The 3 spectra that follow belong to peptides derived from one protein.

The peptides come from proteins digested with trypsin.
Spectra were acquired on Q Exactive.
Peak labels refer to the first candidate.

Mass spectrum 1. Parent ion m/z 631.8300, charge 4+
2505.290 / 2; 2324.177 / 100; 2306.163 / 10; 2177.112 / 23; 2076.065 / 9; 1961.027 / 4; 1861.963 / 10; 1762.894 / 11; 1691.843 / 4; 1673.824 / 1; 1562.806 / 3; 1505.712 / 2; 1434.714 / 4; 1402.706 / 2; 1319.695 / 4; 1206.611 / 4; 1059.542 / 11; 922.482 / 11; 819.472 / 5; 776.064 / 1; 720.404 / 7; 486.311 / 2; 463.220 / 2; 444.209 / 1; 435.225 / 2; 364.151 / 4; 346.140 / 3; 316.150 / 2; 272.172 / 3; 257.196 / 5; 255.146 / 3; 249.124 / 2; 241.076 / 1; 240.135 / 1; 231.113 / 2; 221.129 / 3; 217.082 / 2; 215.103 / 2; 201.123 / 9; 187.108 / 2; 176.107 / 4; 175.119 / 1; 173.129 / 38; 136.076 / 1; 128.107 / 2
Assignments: 175.119 -> y1; 272.172 -> y2; 720.404 -> y6; 819.472 -> y7; 922.482 -> y8; 1059.542 -> y9; 1206.611 -> y10; 1319.695 -> y11; 1434.714 -> y12; 1562.806 -> y13; 1762.894 -> y15; 1861.963 -> y16; 1961.027 -> y17; 2076.065 -> y18; 2177.112 -> y19; 2324.177 -> y20; 201.123 -> b2; 255.146 -> y2-NH3; 2306.163 -> y20-H2O; 173.129 -> a2; 187.108 -> int VS; 215.103 -> int DV; 217.082 -> int TD; 221.129 -> int FT-CO; 231.113 -> int FT-H2O; 241.076 -> int HC; 249.124 -> int FT; 316.150 -> int TDV; 346.140 -> int FTD-H2O; 364.151 -> int FTD; 435.225 -> int VSFT; 444.209 -> int AEKD; 463.220 -> int FTDV
Top candidate: SLFTDVVAEKDLFHCVSFTLPR - almost certain, 99%

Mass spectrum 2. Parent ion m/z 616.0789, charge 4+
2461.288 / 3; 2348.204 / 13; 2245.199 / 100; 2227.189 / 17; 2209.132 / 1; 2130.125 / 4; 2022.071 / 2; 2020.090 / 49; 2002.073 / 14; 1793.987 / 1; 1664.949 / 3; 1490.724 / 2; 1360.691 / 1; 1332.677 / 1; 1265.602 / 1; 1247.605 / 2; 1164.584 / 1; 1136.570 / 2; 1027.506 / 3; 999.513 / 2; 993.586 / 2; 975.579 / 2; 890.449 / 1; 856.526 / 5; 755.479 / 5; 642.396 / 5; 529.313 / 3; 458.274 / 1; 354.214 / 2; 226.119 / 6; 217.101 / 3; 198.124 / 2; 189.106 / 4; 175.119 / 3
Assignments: 175.119 -> y1; 458.274 -> y4; 529.313 -> y5; 642.396 -> y6; 755.479 -> y7; 856.526 -> y8; 993.586 -> y9; 1664.949 -> y14; 1793.987 -> y15; 2020.090 -> y17; 2245.199 -> y19; 2348.204 -> y20; 217.101 -> b2; 354.214 -> y3-NH3; 975.579 -> y9-H2O; 2002.073 -> y17-H2O; 2130.125 -> y18-H2O; 2227.189 -> y19-H2O; 189.106 -> a2; 2461.288 -> precursor; 198.124 -> int PQ-CO; 226.119 -> int PQ
Top candidate: ICPQPEEHRIQHHTLLASPVR - almost certain, 99%

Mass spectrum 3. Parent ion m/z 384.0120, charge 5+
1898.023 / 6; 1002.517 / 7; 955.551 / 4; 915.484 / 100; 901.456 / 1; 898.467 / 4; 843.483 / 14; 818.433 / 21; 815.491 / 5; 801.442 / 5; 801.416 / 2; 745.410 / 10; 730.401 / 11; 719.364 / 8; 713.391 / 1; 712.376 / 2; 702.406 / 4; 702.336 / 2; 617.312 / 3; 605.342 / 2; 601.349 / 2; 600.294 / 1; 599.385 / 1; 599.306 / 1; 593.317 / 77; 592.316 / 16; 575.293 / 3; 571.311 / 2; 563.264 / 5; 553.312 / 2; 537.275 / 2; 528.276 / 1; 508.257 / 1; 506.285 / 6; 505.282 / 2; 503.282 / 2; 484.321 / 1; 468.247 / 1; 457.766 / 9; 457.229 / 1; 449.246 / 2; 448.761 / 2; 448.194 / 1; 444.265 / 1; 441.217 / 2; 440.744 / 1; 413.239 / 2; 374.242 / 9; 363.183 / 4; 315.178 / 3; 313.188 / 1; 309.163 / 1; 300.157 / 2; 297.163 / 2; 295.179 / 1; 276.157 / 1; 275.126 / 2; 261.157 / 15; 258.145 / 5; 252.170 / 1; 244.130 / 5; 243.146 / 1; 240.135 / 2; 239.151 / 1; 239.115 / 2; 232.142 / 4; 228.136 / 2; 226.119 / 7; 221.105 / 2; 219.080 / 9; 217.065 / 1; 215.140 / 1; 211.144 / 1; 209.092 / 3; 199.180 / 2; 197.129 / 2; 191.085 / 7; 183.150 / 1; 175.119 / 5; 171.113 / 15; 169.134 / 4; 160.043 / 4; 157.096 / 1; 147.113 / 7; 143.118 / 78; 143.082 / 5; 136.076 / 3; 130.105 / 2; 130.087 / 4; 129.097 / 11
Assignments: 175.119 -> y1; 232.142 -> y2; 363.183 -> y3; 563.264 -> y5; 719.364 -> y6; 818.433 -> y7; 915.484 -> y8; 1002.517 -> y9; 537.275 -> y10++; 617.312 -> b5; 309.163 -> b5++; 730.401 -> b6; 843.483 -> b7; 457.766 -> b8++; 702.336 -> y6-NH3; 898.467 -> y8-NH3; 528.276 -> y10-H2O++; 599.306 -> b5-H2O; 600.294 -> b5-NH3; 300.157 -> b5-H2O++; 413.239 -> b7-H2O++; 448.761 -> b8-H2O++; 702.406 -> a6; 815.491 -> a7; 553.312 -> int PVRAE
Top candidate: IQHHTLLASPVRAEMGR - almost certain, 99%

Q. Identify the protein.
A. Alpha-2-macroglobulin (A2M, Q7SIH1, Bos taurus).